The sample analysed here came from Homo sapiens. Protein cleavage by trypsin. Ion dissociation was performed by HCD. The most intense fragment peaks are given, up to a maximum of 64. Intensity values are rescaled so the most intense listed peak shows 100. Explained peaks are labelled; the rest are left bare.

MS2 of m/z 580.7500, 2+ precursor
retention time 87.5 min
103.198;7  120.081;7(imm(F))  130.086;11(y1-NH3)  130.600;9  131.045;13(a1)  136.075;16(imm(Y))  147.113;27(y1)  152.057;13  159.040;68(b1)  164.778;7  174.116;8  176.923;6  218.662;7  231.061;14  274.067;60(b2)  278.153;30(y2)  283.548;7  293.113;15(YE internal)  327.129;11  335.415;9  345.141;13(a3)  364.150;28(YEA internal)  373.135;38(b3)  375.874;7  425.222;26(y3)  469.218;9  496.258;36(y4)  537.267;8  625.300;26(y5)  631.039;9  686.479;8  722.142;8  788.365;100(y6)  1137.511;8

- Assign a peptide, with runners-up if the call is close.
  (carb)-DDVYEAFMK (prob. 99%)

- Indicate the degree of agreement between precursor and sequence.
  The error is -0.1 ppm relative to the theoretical m/z of 580.7501.